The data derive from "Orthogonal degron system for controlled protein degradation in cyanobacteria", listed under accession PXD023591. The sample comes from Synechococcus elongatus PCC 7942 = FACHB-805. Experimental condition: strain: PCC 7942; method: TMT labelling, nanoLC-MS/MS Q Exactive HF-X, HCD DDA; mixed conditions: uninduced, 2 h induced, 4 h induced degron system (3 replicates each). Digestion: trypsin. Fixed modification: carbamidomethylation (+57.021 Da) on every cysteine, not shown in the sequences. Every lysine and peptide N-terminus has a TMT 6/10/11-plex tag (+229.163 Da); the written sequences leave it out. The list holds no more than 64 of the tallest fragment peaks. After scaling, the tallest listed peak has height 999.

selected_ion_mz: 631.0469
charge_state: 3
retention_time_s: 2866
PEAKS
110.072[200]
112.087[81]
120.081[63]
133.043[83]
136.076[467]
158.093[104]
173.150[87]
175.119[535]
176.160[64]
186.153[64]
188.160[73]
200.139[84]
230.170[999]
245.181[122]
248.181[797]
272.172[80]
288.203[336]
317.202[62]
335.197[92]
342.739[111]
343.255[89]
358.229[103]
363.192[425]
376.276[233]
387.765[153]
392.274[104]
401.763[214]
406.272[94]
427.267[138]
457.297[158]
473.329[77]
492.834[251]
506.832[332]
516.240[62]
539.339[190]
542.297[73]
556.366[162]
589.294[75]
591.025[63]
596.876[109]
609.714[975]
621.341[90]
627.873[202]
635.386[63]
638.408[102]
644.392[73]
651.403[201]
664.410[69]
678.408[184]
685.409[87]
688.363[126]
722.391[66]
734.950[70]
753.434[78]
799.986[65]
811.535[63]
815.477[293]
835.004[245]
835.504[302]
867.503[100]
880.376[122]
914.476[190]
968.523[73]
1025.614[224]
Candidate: SQKPLPM[+15.9949]YILAR, 90%
Modified residues: oxidation on M7 | Calculated mass: 1890.1167 Da | Error: +1.2 ppm | Intensity explained: 37% | Bond coverage: 5 of 11 | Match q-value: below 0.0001 | Source protein: Nitrate/nitrite binding protein NrtA (nrtA, P38043) | Location: 133-144 | Species: Synechococcus elongatus | Measured neutral mass: 1890.119 Da
Fragment annotation: y1 = 175.119, y5 = 635.386, b1 = 317.202, b3²⁺ = 401.763, b5²⁺ = 506.832, y1-NH3 = 158.093, y7-CH4SO = 815.477, y9-CH4SO = 1025.614, precursor-CH4SO³⁺ = 609.714, immonium R-NH3 = 112.087, immonium Y = 136.076, cleaved tag = 230.170
Probably co-isolated: QVVENDYQVEGDLR/3 at m/z 631.66, with y2 = 288.203, b2 = 457.297, b3 = 556.366, y5 = 589.294, b4 = 685.409, y6 = 688.363, b6 = 914.476